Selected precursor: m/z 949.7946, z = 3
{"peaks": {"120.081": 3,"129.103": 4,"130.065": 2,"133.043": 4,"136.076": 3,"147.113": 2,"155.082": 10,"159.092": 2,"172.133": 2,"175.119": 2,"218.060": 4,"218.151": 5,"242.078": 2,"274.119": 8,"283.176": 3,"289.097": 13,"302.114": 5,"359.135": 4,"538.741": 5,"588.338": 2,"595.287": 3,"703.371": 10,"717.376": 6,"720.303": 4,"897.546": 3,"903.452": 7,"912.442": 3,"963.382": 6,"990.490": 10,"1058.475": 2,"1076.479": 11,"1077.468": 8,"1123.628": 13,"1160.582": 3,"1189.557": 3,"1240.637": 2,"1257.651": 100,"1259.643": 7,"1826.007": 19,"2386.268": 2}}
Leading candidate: VTEQMMDQLIC(cam)GAIPGISWEELQAK
Match confidence: 0.99
Calculated monoisotopic mass: 2846.3653 Da; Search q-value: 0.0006; Order not shown by the fragments: V1-M6, D7-Q8, C11-I14, G16-I17, E21-Q23
Peak labels:
m/z 1257.651: y11+
m/z 289.097: int(C(cam)GA)
m/z 1076.479: b9+
m/z 990.490: y8+
m/z 155.082: int(PG)
m/z 274.119: int(IC(cam))
m/z 903.452: y7+
m/z 717.376: y6+
m/z 963.382: b8+
m/z 218.151: y2+
m/z 218.060: int(C(cam)G)
m/z 129.103: y1-H2O+
m/z 133.043: Imm-C(cam)
m/z 720.303: b6+
m/z 1160.582: y10+
m/z 1189.557: b10+
m/z 147.113: y1+
m/z 159.092: Imm-W
m/z 1058.475: b9-H2O+
m/z 588.338: y5+
m/z 1240.637: y11-NH3+

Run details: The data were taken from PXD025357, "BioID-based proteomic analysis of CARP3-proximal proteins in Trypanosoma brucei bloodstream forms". Sample from Trypanosoma brucei. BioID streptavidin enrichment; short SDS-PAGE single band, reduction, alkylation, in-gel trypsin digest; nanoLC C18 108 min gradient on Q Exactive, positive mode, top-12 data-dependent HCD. Recorded for this sample: material: cells; time: bloodstream form. The protease here was trypsin. The spectra were recorded on Q Exactive. Note that fragments of known charge are reported as if singly charged.